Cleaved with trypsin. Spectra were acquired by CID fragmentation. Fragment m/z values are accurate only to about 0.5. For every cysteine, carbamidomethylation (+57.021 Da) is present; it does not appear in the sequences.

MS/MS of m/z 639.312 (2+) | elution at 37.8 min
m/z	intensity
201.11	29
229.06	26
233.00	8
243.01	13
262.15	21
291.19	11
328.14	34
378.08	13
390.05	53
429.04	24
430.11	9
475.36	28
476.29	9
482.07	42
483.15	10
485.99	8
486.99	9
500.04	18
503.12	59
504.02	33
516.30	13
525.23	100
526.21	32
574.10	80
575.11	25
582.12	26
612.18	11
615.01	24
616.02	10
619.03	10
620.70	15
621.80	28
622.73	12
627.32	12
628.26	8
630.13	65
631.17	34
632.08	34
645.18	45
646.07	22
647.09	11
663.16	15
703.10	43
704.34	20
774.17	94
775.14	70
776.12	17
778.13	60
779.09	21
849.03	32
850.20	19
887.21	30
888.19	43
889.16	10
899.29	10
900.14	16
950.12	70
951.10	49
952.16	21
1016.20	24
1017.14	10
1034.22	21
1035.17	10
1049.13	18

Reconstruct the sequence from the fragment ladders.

From precursor m/z 639.312 and charge 2+, the neutral mass comes to 1276.609 Da.

Take water plus a proton (19.018) as the start and read the y series from the C-terminus:
y2 262.15: +243.13 = possibly D + K/Q, or E + N, or G + W, or R + S (order not shown)
y3 390.05: +127.90 = K/Q
y4 503.12: +113.07 = L/I
y5 663.16: +160.04 = C(+57.02)
y6 778.13: +114.97 = D
y7 849.03: +70.90 = A
y8 950.12: +101.09 = T
Interval from the last y ion to the full peptide (MH+): 327.50 = a stretch that the mass alone does not identify

We read the b series from the N-terminus, starting from a proton (1.007):
b2 229.06: +228.05 = possibly D + L/I, or E + V, or M + P, or N + N (order not shown)
b3 328.14: +99.08 = V
b4 429.04: +100.90 = T
b5 500.04: +71.00 = A
b6 615.01: +114.97 = D
b8 888.19: +273.18 = possibly C(+57.02) + L/I, or S + W (order not shown)
b9 1016.20: +128.01 = K/Q
(MH+ - H2O) less the final b ion: 243.41 = possibly D + K/Q, or E + N, or G + W, or R + S (order not shown)

Combined: <gap 228.05>VTADCL(K/Q)<gap 243.13>. These steps give only the mass of each gap. L stands for leucine or isoleucine, which have the same mass.

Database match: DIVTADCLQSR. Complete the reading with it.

228.05 Da is DI, whose residues add up to 228.111.
243.13 Da is SR, whose residues add up to 243.133.
Its calculated mass is 1276.608 Da, and the precursor gives 1276.609.

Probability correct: 99%
What each peak is: 201.11 a2 | 229.06 b2 | 262.15 y2 | 328.14 b3 | 390.05 y3 | 429.04 b4 | 430.11 b4 isotope | 482.07 b5-H2O | 483.15 b5-H2O isotope | 500.04 b5 | 503.12 y4 | 525.23 y9^2+ | 615.01 b6 | 616.02 b6 isotope | 630.13 precursor-H2O^2+ | 663.16 y5 | 778.13 y6 | 779.09 y6 isotope | 849.03 y7 | 850.20 y7 isotope | 888.19 b8 | 889.16 b8 isotope | 950.12 y8 | 951.10 y8 isotope | 1016.20 b9 | 1017.14 b9 isotope